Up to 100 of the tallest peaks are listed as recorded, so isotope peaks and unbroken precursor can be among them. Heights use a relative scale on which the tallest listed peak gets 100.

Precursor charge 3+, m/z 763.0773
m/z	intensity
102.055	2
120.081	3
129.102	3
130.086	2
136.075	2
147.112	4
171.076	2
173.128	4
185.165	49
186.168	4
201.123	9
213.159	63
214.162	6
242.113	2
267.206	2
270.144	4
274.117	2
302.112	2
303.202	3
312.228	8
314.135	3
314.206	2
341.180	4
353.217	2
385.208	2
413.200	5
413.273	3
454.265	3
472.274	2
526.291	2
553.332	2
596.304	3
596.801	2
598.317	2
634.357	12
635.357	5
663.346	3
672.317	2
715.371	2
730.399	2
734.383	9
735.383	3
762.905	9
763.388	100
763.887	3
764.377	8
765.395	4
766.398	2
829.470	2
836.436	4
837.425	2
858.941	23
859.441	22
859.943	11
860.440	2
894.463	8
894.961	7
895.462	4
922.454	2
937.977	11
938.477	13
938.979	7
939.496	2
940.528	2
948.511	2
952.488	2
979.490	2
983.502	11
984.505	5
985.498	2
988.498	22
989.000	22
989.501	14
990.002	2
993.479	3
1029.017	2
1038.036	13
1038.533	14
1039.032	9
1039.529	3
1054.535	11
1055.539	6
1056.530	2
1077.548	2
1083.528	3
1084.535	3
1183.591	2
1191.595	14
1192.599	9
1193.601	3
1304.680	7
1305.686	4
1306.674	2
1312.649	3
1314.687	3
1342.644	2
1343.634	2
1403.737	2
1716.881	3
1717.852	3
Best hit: VLVTSAPTDVIHAFAMPSFGVK - probable, 95% / VLVTASPTDVIHAFAMPSFGVK - outside chance, 5%
Different peptides fit this precursor.
Modified residues: none; Molecular formula: C106H167N25O29S; Error: +0.8 ppm; Intensity explained: 70%; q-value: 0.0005
Assigned peaks for the leading candidate: 120.08 (imm F), 129.10 (y1-H2O), 130.09 (y1-NH3), 147.11 (y1), 173.13 (internal-VT-CO), 185.17 (a2), 186.17 (a2+i), 201.12 (internal-VT), 213.16 (b2), 214.16 (b2+i), 270.14 (internal-APT), 303.20 (y3), 312.23 (b3), 314.14 (internal-PTD), 314.21 (internal-LVT), 413.20 (internal-PTDV), 413.27 (b4), 553.33 (b6-H2O), 596.30 (y11²⁺), 596.80 (y11²⁺+i), 634.36 (y6), 635.36 (y6+i), 663.35 (internal-PTDVIH), 765.40 (y7), 766.40 (y7+i), 836.44 (y8), 858.94 (y16²⁺), 859.44 (y16²⁺+i), 859.94 (y16²⁺+2i), 860.44 (y16²⁺+3i), 894.46 (y17²⁺), 894.96 (y17²⁺+i), 895.46 (y17²⁺+2i), 937.98 (y18²⁺), 938.48 (y18²⁺+i), 938.98 (y18²⁺+2i), 979.49 (y19-H2O²⁺), 983.50 (y9), 984.51 (y9+i), 988.50 (y19²⁺), 989.00 (y19²⁺+i), 989.50 (y19²⁺+2i), 990.00 (y19²⁺+3i), 1029.02 (y20-H2O²⁺), 1038.04 (y20²⁺), 1038.53 (y20²⁺+i), 1039.03 (y20²⁺+2i), 1039.53 (y20²⁺+3i), 1054.54 (y10), 1055.54 (y10+i), 1191.60 (y11), 1192.60 (y11+i), 1193.60 (y11+2i), 1304.68 (y12), 1305.69 (y12+i), 1403.74 (y13), 1716.88 (y16)

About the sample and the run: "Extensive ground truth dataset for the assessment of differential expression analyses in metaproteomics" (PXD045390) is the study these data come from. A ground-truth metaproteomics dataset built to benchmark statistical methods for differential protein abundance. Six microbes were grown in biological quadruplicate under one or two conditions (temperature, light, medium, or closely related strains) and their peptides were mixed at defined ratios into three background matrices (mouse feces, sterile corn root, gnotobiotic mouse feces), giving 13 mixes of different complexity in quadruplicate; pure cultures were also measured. The proteins underwent trypsin digestion. Instrument: Orbitrap Exploris 480, HCD.